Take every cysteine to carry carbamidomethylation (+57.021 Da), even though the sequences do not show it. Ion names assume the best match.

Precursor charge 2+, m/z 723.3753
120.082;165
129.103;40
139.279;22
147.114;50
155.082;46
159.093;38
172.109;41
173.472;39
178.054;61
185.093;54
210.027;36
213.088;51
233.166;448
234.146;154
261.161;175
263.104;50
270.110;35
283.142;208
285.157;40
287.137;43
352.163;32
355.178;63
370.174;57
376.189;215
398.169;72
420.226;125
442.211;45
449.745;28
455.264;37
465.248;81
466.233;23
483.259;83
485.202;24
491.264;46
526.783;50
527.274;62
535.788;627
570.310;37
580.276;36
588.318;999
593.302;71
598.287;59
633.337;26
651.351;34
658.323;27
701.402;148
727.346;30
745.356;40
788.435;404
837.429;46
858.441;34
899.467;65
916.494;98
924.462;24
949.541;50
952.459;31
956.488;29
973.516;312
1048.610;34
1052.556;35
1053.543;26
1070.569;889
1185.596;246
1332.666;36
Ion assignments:
| m/z | ion |
|---|---|
| 147.114 | y1 +K |
| 234.146 | y2 +S |
| 420.226 | y3 +W |
| 491.264 | y4 +A |
| 588.318 | y5 +P |
| 701.402 | y6 +L |
| 788.435 | y7 +S |
| 916.494 | y8 +Q |
| 973.516 | y9 +G |
| 1070.569 | y10 +P |
| 535.788 | y10 2+ |
| 1185.596 | y11 +D |
| 593.302 | y11 2+ |
| 1332.666 | y12 +F |
| 261.161 | b2 +IF |
| 376.189 | b3 +D |
| 658.323 | b6 +PGQ |
| 745.356 | b7 +S |
| 858.441 | b8 +L |
| 129.103 | y1-H2O |
| 570.310 | y5-H2O |
| 899.467 | y8-NH3 |
| 449.745 | y8-H2O 2+ |
| 956.488 | y9-NH3 |
| 1052.556 | y10-H2O |
| 1053.543 | y10-NH3 |
| 526.783 | y10-H2O 2+ |
| 527.274 | y10-NH3 2+ |
| 727.346 | b7-H2O |
| 233.166 | a2 |
| 155.082 | int(PG) |
| 185.093 | int(DP-CO) |
| 213.088 | int(DP) |
| 263.104 | int(FD) |
| 270.110 | int(DPG) |
| 283.142 | int(PGQ) |
| 355.178 | int(PAW) |
| 370.174 | int(PGQS) |
| 398.169 | int(DPGQ) |
| 442.211 | int(PAWS) |
| 483.259 | int(PGQSL) |
| 120.082 | Imm-F |
| 159.093 | Imm-W |
Putative peptide: IFDPGQSLPAWSK, 0.99
PTMs: none; Molecular formula: C68H100N16O19; Theoretical neutral mass: 1444.7351 Da; Matched intensity: 89%; Backbone bonds with an ion: 12 of 12; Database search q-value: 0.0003; Species: Kuenenia stuttgartiensis; Measured neutral mass: 1444.736 Da; Termini: one end was not made by the enzyme

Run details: The sample was obtained from Candidatus Kuenenia stuttgartensis. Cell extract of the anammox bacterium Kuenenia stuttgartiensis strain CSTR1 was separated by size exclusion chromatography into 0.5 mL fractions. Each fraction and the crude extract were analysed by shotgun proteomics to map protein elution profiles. Sample conditions: run type: fraction series; strain: CSTR1; material: cell extract; extract: size exclusion fraction F17 (0.5 mL); fraction: F17. The digestion used trypsin. The instrument in this experiment was Orbitrap Fusion; ions were fragmented by HCD.